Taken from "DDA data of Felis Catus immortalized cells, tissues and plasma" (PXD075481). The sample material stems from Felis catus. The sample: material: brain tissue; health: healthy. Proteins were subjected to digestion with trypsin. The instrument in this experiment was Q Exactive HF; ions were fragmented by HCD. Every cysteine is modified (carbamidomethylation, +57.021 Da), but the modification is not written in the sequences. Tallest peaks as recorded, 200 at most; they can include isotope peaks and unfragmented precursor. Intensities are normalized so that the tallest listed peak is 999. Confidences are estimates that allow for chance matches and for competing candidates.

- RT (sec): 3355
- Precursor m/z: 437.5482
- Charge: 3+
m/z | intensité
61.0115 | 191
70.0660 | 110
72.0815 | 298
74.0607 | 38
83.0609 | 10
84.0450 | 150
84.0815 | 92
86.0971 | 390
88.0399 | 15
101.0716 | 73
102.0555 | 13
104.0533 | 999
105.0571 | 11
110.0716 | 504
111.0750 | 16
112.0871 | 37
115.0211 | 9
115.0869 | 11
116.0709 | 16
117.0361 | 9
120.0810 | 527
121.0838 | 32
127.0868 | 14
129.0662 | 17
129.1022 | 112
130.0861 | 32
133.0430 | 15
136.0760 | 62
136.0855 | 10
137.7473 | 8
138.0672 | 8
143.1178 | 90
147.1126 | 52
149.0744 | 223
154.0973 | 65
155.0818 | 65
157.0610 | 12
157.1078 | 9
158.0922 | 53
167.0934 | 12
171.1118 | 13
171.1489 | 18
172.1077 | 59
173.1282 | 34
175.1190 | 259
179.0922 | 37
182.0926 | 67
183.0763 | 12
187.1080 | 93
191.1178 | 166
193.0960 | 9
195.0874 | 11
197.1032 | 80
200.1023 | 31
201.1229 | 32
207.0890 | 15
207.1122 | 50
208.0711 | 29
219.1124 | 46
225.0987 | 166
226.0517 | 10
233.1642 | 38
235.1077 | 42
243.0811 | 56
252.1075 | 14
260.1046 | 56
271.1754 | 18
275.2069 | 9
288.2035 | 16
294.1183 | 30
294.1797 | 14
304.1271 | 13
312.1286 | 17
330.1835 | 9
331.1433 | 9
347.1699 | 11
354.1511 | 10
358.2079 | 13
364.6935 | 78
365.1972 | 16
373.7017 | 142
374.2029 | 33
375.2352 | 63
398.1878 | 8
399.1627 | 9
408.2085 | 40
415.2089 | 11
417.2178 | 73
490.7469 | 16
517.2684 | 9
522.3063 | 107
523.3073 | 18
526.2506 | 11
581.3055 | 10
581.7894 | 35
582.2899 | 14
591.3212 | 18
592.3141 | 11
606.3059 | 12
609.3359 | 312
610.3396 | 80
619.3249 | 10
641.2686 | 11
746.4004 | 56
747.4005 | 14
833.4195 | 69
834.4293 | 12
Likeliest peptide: MQAFSHSFSIR
Match probability: 99%
Molecular formula: C58H87N17O16S; Error: -0.7 ppm; Explained intensity: 71%; Source protein: Tumor protein D52 (TPD52, A0ABI7W8N9); Position in protein: 262-272; Species: Felis catus
Peak assignments: 104.0533 imm M, 120.0810 imm F, 110.0716 imm H, 86.0971 imm L/I, 609.3359 y5, 175.1190 y1, 191.1178 internal AF-CO, 225.0987 internal SH, 84.0450 imm Q-NH3, 373.7017 y6^2, 522.3063 y4, 197.1032 internal SH-CO, 610.3396 y5 isotope, 364.6935 y6-H2O^2, 417.2178 y7^2, 101.0716 imm Q, 833.4195 y7, 375.2352 y3, 172.1077 internal QA-CO, 746.4004 y6, 260.1046 b2, 243.0811 b2-NH3, 158.0922 y1-NH3, 207.1122 internal FS-CO, 219.1124 internal AF, 235.1077 internal FS, 408.2085 y7-H2O^2, 112.0871 imm R-NH3, 581.7894 y10-NH3^2, 173.1282 internal SI-CO, 374.2029 y6^2 isotope, 121.0838 imm F isotope, 201.1229 internal SI, 200.1023 internal QA, 294.1183 internal SHS-H2O, 271.1754 y2-NH3, 591.3212 y5-H2O, 523.3073 y4 isotope, 312.1286 internal SHS, 490.7469 y8^2, 288.2035 y2, 111.0750 imm H isotope, 365.1972 y6-H2O^2 isotope, 207.0890 internal SH-H2O, 747.4005 y6 isotope, 582.2899 y10-NH3^2 isotope, 358.2079 y3-NH3, 834.4293 y7 isotope, 105.0571 imm M isotope, 592.3141 y5-NH3, 347.1699 internal QAF, 331.1433 b3, 157.1078 y1-H2O, 517.2684 y9-H2O^2